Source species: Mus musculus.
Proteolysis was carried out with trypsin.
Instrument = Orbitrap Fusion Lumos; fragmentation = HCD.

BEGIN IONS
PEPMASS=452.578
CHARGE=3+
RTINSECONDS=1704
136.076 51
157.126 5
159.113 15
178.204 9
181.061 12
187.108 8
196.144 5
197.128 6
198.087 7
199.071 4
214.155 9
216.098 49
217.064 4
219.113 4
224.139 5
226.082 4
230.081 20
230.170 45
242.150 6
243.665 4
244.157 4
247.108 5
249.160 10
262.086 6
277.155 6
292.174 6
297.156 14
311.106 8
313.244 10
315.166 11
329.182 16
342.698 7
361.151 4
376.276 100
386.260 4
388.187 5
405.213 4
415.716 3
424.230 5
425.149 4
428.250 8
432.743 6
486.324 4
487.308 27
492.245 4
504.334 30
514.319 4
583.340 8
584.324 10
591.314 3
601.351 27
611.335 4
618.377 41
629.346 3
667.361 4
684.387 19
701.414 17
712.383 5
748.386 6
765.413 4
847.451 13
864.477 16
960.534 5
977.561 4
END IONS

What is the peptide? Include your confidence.
#1 VSQLYM[+15.9949]NQK[+229.1629] (confidence 0.99)

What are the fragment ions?
376.276 y1
504.334 y2
618.377 y3
765.413 y4
187.108 b2
315.166 b3
428.250 b4
591.314 b5
486.324 y2-H2O
487.308 y2-NH3
244.157 y2-NH3++
601.351 y3-NH3
701.414 y4-CH4SO
748.386 y4-NH3
864.477 y5-CH4SO
977.561 y6-CH4SO
297.156 b3-H2O
159.113 a2
198.087 int. SQ-H2O
214.155 int. QL-CO
216.098 int. SQ
242.150 int. QL
249.160 int. LY-CO
262.086 int. M[+15.9949]N
277.155 int. LY
311.106 int. YM[+15.9949]
329.182 int. SQL
405.213 int. QLY
425.149 int. YM[+15.9949]N
492.245 int. SQLY
136.076 immonium Y
230.170 whole tag